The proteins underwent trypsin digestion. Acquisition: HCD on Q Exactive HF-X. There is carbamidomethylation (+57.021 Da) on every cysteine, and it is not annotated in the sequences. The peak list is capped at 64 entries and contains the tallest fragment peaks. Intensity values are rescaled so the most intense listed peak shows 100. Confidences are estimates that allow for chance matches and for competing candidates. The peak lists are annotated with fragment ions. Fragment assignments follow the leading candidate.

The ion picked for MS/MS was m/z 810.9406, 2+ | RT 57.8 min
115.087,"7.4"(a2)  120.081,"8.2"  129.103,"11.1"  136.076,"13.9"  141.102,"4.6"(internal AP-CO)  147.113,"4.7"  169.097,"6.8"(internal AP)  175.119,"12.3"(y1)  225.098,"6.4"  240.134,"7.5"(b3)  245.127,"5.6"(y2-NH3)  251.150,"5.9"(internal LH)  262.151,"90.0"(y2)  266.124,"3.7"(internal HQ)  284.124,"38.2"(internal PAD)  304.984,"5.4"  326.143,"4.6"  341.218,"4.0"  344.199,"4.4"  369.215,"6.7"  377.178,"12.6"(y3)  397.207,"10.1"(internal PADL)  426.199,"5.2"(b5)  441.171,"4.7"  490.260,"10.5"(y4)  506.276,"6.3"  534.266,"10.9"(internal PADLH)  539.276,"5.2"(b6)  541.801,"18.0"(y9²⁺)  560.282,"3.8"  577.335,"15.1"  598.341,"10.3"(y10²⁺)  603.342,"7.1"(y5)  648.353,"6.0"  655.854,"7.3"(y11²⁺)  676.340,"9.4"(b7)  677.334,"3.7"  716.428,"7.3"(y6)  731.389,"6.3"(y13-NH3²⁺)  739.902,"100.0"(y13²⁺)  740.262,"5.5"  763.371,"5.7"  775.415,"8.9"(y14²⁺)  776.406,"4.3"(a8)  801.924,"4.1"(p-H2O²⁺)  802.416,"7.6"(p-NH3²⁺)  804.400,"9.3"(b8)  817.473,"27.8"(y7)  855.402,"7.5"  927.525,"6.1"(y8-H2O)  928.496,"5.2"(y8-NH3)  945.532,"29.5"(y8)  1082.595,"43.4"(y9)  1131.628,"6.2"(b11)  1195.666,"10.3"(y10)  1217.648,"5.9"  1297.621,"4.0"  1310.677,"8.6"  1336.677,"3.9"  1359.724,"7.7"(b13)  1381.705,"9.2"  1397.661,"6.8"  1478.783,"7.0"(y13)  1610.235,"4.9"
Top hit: AAPADLHQTLLIDSR
ID confidence: 99%
PTMs: none
Formula: C70H117N21O23
Theoretical neutral mass: 1619.8631 Da
Explained intensity: 77%
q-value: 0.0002
Precursor neutral mass: 1619.867 Da